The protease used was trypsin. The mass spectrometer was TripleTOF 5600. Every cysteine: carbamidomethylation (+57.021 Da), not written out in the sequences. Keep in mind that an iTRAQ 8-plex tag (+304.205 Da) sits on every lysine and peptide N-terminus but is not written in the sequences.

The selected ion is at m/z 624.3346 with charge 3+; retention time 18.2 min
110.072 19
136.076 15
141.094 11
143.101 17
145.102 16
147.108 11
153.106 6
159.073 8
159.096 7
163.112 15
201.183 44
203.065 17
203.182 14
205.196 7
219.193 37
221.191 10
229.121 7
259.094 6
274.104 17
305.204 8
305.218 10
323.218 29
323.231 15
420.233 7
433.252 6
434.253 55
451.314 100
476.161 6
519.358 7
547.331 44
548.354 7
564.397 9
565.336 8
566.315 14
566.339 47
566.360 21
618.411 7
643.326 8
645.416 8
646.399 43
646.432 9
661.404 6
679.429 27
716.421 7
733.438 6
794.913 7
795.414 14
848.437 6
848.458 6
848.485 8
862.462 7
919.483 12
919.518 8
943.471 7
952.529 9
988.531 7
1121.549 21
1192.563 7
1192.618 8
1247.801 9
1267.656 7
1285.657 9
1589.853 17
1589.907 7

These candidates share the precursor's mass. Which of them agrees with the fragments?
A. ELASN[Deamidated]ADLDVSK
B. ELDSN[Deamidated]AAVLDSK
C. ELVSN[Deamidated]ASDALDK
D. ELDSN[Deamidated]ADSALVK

It's C: ELVSN[Deamidated]ASDALDK. Matched fragment ions of the b and y series: 3 for A, 3 for B, 13 for C and 3 for D.

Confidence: 98%
Ion assignments:
203.065	internal SN[Deamidated]
274.104	internal SN[Deamidated]A
433.252	y5++
434.253	b1
451.314	y1
547.331	b2
566.339	y2
618.411	a3
646.399	b3
661.404	y3-H2O
679.429	y3
733.438	b4
848.458	b5
919.518	b6
952.529	y6
988.531	b7-H2O
1121.549	b8
1192.618	b9